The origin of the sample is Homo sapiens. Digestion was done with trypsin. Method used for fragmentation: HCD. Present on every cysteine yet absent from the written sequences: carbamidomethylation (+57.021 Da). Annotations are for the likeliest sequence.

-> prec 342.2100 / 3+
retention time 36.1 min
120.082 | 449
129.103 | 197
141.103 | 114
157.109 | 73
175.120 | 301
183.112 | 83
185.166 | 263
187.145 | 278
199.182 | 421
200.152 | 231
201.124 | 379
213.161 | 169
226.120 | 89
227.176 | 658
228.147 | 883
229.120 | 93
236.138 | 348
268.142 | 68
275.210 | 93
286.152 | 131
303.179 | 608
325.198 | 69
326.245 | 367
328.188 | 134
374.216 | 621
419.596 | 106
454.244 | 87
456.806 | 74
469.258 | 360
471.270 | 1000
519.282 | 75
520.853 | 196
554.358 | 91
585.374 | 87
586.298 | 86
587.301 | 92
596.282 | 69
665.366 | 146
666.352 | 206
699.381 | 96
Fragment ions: 175.12 y1 +R; 303.18 y2 +Q; 374.22 y3 +A; 471.27 y4 +P; 236.14 y4^2+; 586.30 y5 +D; 699.38 y6 +L; 227.18 b2 +LL; 326.25 b3 +V; 554.36 b5 +LD; 157.11 y1-18; 286.15 y2-17; 454.24 y4-17; 199.18 a2; 185.17 LV-28 internal; 201.12 LD-28 internal; 213.16 LV internal; 229.12 LD internal; 328.19 VLD internal
Best match: LLVLDPAQR
Estimated confidence: 99%
Elemental formula: C46H81N13O13 | Mass error: +0.5 ppm | Backbone bonds with an ion: 7 of 8